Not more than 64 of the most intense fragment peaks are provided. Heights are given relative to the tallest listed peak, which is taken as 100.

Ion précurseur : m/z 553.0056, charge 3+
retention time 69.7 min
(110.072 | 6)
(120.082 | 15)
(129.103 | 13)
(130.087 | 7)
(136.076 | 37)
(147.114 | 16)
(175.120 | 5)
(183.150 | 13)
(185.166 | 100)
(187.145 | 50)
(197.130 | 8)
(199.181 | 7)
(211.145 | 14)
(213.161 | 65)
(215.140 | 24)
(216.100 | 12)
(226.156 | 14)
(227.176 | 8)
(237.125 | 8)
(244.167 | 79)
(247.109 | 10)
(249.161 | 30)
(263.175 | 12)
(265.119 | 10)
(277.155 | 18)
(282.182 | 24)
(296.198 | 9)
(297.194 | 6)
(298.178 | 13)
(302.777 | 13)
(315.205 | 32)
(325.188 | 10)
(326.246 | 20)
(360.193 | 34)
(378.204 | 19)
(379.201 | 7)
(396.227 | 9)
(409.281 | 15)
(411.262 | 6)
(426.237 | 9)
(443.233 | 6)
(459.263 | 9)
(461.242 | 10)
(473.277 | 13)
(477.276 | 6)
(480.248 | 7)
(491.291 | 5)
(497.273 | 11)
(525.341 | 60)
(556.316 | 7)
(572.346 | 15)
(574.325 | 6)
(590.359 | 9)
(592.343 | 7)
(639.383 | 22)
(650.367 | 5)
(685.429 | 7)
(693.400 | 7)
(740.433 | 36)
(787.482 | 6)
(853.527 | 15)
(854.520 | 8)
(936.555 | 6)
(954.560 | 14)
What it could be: {"VILYTITLTNPLAPK": "99%"}
Mods: none | Formula: C79H133N17O21 | Theoretical neutral mass: 1655.9862 Da | Matched intensity: 82% | Cleavages seen: 10 of 14 | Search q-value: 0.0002
Matched peaks: 185.166 = a2, 244.167 = y2, 213.161 = b2, 525.341 = y5, 187.145 = int. TI-CO, 136.076 = imm. Y, 740.433 = y7, 360.193 = int. LYT-H2O, 315.205 = y3, 249.161 = int. LY-CO, 215.140 = int. TI, 282.182 = int. PLA, 639.383 = y6, 326.246 = b3, 378.204 = int. LYT, 277.155 = int. LY, 147.114 = y1, 572.346 = b5-H2O, 211.145 = int. PL, 954.560 = y9, 226.156 = y2-H2O, 298.178 = y3-NH3, 183.150 = int. PL-CO, 129.103 = y1-H2O, 216.100 = int. TN, 263.175 = y5^2+, 265.119 = int. YT, 247.109 = int. YT-H2O, 325.188 = int. NPL, 396.227 = int. NPLA, 426.237 = int. LTNP, 590.359 = b5, 237.125 = int. YT-CO, 227.176 = int. IL, 197.130 = int. TI-H2O, 199.181 = int. IL-CO, 130.087 = y1-NH3, 685.429 = b6-H2O, 297.194 = y3-H2O, 936.555 = y9-H2O, 411.262 = y4-NH3, 491.291 = int. ILYT

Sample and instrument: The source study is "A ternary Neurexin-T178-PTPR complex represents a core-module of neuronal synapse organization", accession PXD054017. Organisms in this study: Mus musculus and Rattus norvegicus. Digestion protease: trypsin. Frag. method: HCD.